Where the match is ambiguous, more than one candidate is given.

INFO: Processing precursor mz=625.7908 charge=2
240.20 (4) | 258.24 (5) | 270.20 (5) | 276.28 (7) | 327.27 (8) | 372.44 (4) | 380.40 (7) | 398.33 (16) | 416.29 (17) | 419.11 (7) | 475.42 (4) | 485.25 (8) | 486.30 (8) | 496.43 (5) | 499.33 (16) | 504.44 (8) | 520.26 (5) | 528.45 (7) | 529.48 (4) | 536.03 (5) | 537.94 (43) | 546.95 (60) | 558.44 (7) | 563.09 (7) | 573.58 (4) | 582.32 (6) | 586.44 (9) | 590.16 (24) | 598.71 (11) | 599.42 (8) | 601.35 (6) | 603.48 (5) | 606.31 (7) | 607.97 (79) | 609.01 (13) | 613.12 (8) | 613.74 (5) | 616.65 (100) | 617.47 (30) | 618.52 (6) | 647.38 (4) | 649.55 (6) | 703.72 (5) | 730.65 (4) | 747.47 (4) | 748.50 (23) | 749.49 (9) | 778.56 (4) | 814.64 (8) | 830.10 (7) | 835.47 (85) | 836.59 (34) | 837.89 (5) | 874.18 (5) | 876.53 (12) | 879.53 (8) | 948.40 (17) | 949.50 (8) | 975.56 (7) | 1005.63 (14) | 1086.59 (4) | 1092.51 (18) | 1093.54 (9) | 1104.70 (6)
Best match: ASSGLSDEEVEK 99%
PTMs: none
Chemical formula: C50H83N13O24
Calculated monoisotopic mass: 1249.5674 Da
Measured neutral mass: 1249.567 Da
Order not fixed by the main ion series: A1-S2, G4-L5, D7-E8
Fragment ions:
240.20 (4) "unknown" | 258.24 (5) "y2-H2O" | 270.20 (5) "unknown" | 276.28 (7) "y2" | 327.27 (8) "unknown" | 372.44 (4) "unknown" | 380.40 (7) "unknown" | 398.33 (16) "b5-H2O" | 416.29 (17) "b5" | 419.11 (7) "unknown" | 475.42 (4) "unknown" | 485.25 (8) "unknown" | 486.30 (8) "unknown" | 496.43 (5) "unknown" | 499.33 (16) "unknown" | 504.44 (8) "y4" | 520.26 (5) "unknown" | 528.45 (7) "unknown" | 529.48 (4) "unknown" | 536.03 (5) "unknown" | 537.94 (43) "y10-H2O²⁺" | 546.95 (60) "y10²⁺" | 558.44 (7) "unknown" | 563.09 (7) "unknown" | 573.58 (4) "unknown" | 582.32 (6) "unknown" | 586.44 (9) "unknown" | 590.16 (24) "unknown" | 598.71 (11) "unknown" | 599.42 (8) "unknown" | 601.35 (6) "unknown" | 603.48 (5) "unknown" | 606.31 (7) "unknown" | 607.97 (79) "unknown" | 609.01 (13) "unknown" | 613.12 (8) "unknown" | 613.74 (5) "unknown" | 616.65 (100) "precursor-H2O²⁺" | 617.47 (30) "unknown" | 618.52 (6) "unknown" | 647.38 (4) "unknown" | 649.55 (6) "unknown" | 703.72 (5) "unknown" | 730.65 (4) "unknown" | 747.47 (4) "b8" | 748.50 (23) "y6" | 749.49 (9) "y6 iso1" | 778.56 (4) "unknown" | 814.64 (8) "unknown" | 830.10 (7) "unknown" | 835.47 (85) "y7" | 836.59 (34) "y7 iso1" | 837.89 (5) "unknown" | 874.18 (5) "unknown" | 876.53 (12) "b9" | 879.53 (8) "unknown" | 948.40 (17) "unknown" | 949.50 (8) "unknown" | 975.56 (7) "b10" | 1005.63 (14) "y9" | 1086.59 (4) "b11-H2O" | 1092.51 (18) "y10" | 1093.54 (9) "y10 iso1" | 1104.70 (6) "b11"

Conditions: Digestion enzyme: trypsin. Low-resolution MS/MS; allow 0.5 m/z on fragment masses.